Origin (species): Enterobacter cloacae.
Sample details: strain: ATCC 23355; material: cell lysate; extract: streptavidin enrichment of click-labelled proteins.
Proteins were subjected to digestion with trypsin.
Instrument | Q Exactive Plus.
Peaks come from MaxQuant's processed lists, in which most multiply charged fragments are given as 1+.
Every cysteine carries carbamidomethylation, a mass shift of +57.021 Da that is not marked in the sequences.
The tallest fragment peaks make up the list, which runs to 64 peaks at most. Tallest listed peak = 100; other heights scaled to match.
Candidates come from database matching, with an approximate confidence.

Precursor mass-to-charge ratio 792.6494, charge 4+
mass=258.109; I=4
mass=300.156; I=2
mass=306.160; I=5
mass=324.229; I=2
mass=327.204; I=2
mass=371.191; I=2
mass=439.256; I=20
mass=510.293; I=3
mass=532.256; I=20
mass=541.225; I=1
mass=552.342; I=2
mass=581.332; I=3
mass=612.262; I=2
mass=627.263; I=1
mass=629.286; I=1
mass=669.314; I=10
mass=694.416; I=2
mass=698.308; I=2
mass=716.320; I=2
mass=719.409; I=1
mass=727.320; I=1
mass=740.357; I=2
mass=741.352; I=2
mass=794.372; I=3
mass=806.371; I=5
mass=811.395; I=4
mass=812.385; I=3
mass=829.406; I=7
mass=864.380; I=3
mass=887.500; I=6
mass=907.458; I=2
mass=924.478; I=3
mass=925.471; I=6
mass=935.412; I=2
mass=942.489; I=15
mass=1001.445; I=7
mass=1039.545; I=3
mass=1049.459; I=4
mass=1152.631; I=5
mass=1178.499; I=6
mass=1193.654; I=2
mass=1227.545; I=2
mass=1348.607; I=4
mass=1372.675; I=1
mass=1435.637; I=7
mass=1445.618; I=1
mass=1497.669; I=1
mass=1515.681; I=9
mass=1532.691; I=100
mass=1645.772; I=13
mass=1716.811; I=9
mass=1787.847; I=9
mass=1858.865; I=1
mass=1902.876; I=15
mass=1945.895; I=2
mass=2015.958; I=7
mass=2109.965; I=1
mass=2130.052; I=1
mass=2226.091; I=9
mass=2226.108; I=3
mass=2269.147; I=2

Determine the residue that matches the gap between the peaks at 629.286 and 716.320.
A gap of 87.034 fits serine (S), residue mass 87.032.

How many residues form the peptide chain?
A total of 30 residues.

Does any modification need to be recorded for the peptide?
No reportable modification.

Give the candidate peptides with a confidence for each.
ALSDNGASLLPLLDAALPSGIENEHHPEMR, probability 0.99

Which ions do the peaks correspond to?
258.109 = DAA internal | 300.156 = LDA internal | 306.160 = y2 | 324.229 = LLP internal | 371.191 = LDAA internal | 439.256 = PLLD internal | 510.293 = PLLDA internal | 532.256 = y4 | 541.225 = b6-NH3 | 581.332 = PLLDAA internal | 612.262 = b7-NH3 | 629.286 = b7 | 669.314 = y5 | 698.308 = b8-H2O | 716.320 = b8 | 806.371 = y6 | 811.395 = b9-H2O | 812.385 = b9-NH3 | 829.406 = b9 | 924.478 = b10-H2O | 935.412 = y7 | 942.489 = b10 | 1039.545 = b11 | 1049.459 = y8 | 1152.631 = b12 | 1178.499 = y9 | 1348.607 = y11 | 1435.637 = y12 | 1532.691 = y13 | 1645.772 = y14 | 1716.811 = y15 | 1787.847 = y16 | 1902.876 = y17 | 2015.958 = y18 | 2226.091 = y20

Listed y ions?
y2, y4, y5, y6, y7, y8, y9, y11, y12, y13, y14, y15, y16, y17, y18 and y20.

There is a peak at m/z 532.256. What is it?
The peak at m/z 532.256 is the ion y4, which here means the last 4 residues (PEMR), charge 1+.